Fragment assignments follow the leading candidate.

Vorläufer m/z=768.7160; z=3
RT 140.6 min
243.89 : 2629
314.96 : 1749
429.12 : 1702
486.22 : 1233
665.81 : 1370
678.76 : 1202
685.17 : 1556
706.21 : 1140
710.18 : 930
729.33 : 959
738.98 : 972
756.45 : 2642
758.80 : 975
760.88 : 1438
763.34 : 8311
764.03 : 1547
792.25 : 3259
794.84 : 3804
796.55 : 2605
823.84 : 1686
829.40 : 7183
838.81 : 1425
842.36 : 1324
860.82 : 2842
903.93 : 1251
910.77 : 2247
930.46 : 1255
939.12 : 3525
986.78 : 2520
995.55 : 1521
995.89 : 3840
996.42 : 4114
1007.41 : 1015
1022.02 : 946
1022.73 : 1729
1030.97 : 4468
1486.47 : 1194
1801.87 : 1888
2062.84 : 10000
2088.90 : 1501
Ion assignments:
2062.84: y_21
829.40: y_9
1030.97: b_21++
995.89: b_20++
860.82: b_16++
243.89: y_2
986.78: b_20-H2O++ or b_20-NH3++
314.96: y_3
1022.73: y_21-H2O++ or b_21-NH3++
429.12: y_5
486.22: y_6
738.98: y_16++
729.33: b_14-H2O++
1022.02: b_21-H2O++
Candidates:
1. KIQVMDLAALGTSFDEVGGGAPK [90%]
Modifications: none; Molecular formula: C101H166N26O33S; Backbone bonds with an ion: 8 of 22; Neutral mass: 2303.126 Da; Order not fixed by the main ion series: K1-I2, Q3-L7, A8-F14, D15-E16, P22-K23

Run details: Taxonomy: Desulfobacula toluolica Tol2. Experimental condition: strain: Tol2; material: cells. Cleaved with trypsin. Recorded on Bruker Daltonics amaZon series. Fragments were measured at unit resolution, so match them within 0.5 m/z.